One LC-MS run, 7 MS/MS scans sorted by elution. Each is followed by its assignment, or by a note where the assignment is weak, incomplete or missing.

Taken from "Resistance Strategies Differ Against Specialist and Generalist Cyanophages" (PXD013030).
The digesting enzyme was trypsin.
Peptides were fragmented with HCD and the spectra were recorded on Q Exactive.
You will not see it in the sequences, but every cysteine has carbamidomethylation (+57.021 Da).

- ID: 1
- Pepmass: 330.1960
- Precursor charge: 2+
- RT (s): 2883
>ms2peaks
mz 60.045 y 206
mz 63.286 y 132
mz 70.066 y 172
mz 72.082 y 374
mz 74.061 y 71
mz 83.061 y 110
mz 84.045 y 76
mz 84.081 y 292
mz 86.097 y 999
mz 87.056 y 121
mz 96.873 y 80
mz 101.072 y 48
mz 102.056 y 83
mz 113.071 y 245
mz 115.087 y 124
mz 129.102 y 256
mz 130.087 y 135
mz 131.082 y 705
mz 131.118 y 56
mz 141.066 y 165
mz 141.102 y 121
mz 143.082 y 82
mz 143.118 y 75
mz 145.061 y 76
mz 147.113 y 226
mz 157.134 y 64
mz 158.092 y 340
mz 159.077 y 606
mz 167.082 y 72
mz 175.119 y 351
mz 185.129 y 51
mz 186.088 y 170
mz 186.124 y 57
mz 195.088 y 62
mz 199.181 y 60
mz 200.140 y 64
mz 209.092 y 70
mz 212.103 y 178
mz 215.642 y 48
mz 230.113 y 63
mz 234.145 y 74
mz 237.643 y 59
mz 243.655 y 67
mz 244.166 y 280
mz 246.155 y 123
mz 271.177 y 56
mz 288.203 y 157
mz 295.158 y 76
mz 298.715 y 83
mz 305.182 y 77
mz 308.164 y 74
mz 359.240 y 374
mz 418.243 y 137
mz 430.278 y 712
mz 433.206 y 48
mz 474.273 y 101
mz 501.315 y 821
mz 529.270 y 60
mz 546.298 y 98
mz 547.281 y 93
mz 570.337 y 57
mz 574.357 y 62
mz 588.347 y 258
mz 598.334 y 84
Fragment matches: 175.119 is y1; 288.203 is y2; 359.240 is y3; 430.278 is y4; 215.642 is y4++; 501.315 is y5; 588.347 is y6; 159.077 is b2; 230.113 is b3; 158.092 is y1-NH3; 271.177 is y2-NH3; 570.337 is y6-H2O; 141.066 is b2-H2O; 212.103 is b3-H2O; 131.082 is a2; 115.087 is AA-CO internal; 143.082 is AA internal; 157.134 is AL-CO internal; 185.129 is AL internal; 60.045 is imm S; 86.097 is imm L/I
Suggested sequence: ASAAALR (0.99)
Theoretical neutral mass: 658.3762 Da | Matched intensity: 57%

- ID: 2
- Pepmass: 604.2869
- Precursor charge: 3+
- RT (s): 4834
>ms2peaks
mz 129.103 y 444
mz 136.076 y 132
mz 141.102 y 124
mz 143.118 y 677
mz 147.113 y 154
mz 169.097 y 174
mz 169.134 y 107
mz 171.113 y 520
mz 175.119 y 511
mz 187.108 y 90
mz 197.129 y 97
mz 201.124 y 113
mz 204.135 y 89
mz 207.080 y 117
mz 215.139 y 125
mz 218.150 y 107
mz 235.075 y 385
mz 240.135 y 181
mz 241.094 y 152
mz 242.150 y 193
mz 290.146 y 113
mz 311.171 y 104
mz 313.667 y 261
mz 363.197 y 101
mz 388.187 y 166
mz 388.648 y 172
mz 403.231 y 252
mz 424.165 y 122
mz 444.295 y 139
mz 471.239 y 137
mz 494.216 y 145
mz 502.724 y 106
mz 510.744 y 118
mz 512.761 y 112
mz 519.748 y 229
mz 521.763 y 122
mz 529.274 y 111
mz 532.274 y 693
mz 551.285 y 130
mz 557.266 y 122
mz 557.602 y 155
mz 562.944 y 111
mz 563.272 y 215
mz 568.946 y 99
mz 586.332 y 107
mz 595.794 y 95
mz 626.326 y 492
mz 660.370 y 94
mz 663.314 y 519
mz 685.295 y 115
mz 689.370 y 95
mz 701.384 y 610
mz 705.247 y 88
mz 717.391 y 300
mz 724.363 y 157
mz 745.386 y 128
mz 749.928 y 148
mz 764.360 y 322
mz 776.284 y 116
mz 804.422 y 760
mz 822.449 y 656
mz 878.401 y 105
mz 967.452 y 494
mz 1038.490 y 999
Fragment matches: 175.119 is y1; 529.274 is y4; 626.326 is y5; 313.667 is y5++; 363.197 is y6++; 822.449 is y7; 705.247 is b6; 776.284 is b7; 240.135 is AAP internal; 311.171 is AAAP internal
Suggested sequence: ACEESQAAAAPVPPQER (0.90)
Theoretical neutral mass: 1809.8316 Da | Matched intensity: 18%

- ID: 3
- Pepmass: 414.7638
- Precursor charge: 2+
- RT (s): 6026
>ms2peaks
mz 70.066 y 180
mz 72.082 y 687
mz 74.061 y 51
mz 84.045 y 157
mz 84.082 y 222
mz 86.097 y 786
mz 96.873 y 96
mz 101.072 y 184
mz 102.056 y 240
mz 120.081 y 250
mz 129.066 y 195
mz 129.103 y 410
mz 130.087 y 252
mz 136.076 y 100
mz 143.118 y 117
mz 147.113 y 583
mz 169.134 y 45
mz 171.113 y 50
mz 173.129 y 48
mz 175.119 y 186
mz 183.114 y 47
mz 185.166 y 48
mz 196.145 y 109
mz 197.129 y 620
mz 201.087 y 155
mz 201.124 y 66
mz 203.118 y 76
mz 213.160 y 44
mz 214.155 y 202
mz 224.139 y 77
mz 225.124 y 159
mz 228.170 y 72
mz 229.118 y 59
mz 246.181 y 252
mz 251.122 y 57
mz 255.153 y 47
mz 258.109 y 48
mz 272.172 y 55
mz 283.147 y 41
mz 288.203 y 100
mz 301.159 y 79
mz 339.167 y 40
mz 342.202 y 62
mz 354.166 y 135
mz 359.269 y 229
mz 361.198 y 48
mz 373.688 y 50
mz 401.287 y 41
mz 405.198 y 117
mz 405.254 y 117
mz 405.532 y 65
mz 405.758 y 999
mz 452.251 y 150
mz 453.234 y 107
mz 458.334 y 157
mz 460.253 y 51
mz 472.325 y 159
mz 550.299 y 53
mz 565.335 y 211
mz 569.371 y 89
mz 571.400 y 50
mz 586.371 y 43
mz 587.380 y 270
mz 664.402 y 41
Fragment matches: 147.113 is y1; 246.181 is y2; 359.269 is y3; 458.334 is y4; 587.380 is y5; 129.103 is y1-H2O; 130.087 is y1-NH3; 228.170 is y2-H2O; 569.371 is y5-H2O; 224.139 is b2-H2O; 225.124 is b2-NH3; 354.166 is b3-NH3; 452.251 is b4-H2O; 453.234 is b4-NH3; 565.335 is b5-H2O; 664.402 is b6-H2O; 101.072 is a1; 214.155 is a2; 405.758 is p-H2O++; 185.166 is VL-CO internal; 201.124 is EV-CO internal; 213.160 is VL internal; 229.118 is EV internal; 342.202 is IEV internal; 72.082 is imm V; 84.045 is imm E-H2O; 84.082 is imm K-NH3; 86.097 is imm L/I; 102.056 is imm E
Suggested sequence: QIEVLVK (0.99)
Theoretical neutral mass: 827.5117 Da | Matched intensity: 66%

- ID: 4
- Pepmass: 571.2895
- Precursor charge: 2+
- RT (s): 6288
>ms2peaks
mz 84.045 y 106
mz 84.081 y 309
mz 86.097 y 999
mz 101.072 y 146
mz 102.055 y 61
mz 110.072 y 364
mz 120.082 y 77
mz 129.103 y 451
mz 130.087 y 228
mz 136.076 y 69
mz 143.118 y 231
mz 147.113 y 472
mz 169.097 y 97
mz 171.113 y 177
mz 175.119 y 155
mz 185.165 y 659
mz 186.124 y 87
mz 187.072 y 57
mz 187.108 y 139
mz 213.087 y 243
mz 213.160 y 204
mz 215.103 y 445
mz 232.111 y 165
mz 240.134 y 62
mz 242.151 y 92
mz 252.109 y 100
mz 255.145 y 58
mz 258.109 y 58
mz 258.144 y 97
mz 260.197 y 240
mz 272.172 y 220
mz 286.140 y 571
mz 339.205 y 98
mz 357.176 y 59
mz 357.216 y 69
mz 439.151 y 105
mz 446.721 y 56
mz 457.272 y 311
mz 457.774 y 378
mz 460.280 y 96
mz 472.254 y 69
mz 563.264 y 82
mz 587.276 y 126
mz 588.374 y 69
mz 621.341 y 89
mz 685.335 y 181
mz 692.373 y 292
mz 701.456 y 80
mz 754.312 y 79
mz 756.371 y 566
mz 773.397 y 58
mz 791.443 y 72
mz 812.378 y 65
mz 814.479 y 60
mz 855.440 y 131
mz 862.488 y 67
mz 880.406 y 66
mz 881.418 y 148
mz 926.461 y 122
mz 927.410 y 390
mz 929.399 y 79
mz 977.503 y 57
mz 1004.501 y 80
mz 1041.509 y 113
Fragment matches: 147.113 is y1; 1004.501 is y8; 252.109 is b2; 754.312 is b6; 129.103 is y1-H2O; 130.087 is y1-NH3; 258.144 is y2-NH3; 84.045 is imm E-H2O; 84.081 is imm K-NH3; 86.097 is imm L/I; 101.072 is imm Q; 102.055 is imm E; 110.072 is imm H
Suggested sequence: HNLMEELQK (0.70); alternatively VDAVASM(ox)LYR as its M+1 isotope (0.15); alternatively none of these (0.15)
More than one sequence is compatible with the scan.

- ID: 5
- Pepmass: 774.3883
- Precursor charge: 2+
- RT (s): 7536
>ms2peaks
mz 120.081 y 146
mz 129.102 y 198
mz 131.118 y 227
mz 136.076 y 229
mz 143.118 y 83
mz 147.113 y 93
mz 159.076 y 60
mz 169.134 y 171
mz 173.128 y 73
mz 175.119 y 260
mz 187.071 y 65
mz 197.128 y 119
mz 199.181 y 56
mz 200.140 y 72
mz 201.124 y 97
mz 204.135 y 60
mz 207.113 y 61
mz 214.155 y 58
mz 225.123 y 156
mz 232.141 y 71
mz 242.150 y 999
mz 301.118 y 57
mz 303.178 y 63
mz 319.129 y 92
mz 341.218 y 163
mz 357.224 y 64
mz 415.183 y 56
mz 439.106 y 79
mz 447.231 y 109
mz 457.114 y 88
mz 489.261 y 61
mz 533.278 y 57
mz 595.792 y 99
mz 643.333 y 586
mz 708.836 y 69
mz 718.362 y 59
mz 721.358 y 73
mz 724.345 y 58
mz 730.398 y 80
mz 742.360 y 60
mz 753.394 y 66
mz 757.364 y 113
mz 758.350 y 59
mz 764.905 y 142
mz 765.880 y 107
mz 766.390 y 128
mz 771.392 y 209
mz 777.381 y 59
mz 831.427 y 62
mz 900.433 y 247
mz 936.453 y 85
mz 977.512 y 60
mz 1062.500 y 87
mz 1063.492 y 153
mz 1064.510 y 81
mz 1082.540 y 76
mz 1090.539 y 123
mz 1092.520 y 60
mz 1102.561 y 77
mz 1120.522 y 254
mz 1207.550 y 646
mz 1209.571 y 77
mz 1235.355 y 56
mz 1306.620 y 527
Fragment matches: 175.119 is y1; 303.178 is y2; 489.261 is y3; 643.333 is y5; 771.392 is y6; 900.433 is y7; 1063.492 is y8; 1120.522 is y9; 1207.550 is y10; 1306.620 is y11; 242.150 is b2; 341.218 is b3; 777.381 is b7; 708.836 is y12-H2O++; 225.123 is b2-NH3; 214.155 is a2; 136.076 is imm Y
Suggested sequence: LQVSGYEQPGWQR (0.99)
Theoretical neutral mass: 1546.7528 Da | Matched intensity: 53%

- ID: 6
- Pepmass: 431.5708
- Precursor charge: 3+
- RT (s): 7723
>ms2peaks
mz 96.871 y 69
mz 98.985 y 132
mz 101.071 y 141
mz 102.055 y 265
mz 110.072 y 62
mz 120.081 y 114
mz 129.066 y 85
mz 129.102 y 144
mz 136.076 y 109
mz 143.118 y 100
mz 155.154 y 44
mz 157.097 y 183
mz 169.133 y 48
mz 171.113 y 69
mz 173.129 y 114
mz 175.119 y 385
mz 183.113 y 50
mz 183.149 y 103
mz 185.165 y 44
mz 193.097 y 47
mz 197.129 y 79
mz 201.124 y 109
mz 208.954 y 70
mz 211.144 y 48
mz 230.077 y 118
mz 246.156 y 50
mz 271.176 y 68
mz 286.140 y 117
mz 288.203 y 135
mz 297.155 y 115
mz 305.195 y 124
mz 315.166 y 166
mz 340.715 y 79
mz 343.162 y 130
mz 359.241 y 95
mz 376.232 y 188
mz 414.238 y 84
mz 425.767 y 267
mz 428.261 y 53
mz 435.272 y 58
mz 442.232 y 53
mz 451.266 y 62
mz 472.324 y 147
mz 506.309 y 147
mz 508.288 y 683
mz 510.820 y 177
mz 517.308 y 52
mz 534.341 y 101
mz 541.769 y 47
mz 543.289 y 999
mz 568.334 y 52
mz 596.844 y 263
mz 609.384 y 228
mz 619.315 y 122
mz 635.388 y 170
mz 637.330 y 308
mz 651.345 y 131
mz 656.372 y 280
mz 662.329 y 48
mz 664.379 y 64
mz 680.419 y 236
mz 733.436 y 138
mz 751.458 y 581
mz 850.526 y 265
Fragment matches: 175.119 is y1; 288.203 is y2; 451.266 is y3; 508.288 is y4; 637.330 is y5; 428.261 is b4; 543.289 is b5; 656.372 is b6; 271.176 is y2-NH3; 619.315 is y5-H2O; 102.055 is imm E; 136.076 is imm Y
Suggested sequence: RIGTDLEGYIR (0.99)
Theoretical neutral mass: 1291.6884 Da | Matched intensity: 35%

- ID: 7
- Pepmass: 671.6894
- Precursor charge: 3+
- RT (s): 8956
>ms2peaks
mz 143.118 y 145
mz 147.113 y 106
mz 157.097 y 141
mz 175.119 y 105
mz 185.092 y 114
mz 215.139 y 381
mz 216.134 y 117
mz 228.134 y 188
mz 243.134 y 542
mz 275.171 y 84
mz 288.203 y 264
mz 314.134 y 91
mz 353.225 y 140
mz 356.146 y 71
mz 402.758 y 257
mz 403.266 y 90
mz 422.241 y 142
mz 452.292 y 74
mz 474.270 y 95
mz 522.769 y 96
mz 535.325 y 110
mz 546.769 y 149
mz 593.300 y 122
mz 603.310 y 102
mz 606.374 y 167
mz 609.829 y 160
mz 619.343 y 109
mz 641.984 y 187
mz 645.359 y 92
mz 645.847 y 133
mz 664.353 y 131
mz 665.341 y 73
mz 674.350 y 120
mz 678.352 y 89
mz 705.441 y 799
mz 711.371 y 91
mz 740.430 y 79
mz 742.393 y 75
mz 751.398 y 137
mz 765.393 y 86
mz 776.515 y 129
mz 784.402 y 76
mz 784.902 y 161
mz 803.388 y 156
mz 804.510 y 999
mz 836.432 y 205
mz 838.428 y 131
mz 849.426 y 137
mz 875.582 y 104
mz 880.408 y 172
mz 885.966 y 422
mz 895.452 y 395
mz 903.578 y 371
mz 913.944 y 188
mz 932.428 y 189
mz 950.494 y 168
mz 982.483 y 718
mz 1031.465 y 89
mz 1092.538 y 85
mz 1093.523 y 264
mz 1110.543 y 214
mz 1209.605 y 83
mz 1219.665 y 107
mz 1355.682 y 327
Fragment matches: 175.119 is y1; 288.203 is y2; 474.270 is y4; 603.310 is y5; 674.350 is y6; 803.388 is y7; 932.428 is y8; 1355.682 is y12; 678.352 is y12++; 742.393 is y13++; 836.432 is y15++; 885.966 is y16++; 950.494 is y17++; 243.134 is b2; 215.139 is a2
Suggested sequence: IEVTSKPQVVEEAEADLR (0.99)
Theoretical neutral mass: 2012.0426 Da | Matched intensity: 27%
Likely co-fragmented peptide: IPRPAAVVVQSGSSELFQK/3 at m/z 671.71, with 147.113 is y1; 275.171 is y2; 422.241 is y3; 535.325 is y4; 606.374 is b6; 705.441 is b7; 751.398 is y6; 804.510 is b8; 838.428 is y7; 895.452 is y8; 903.578 is b9; 982.483 is y9; 1110.543 is y10; 1209.605 is y11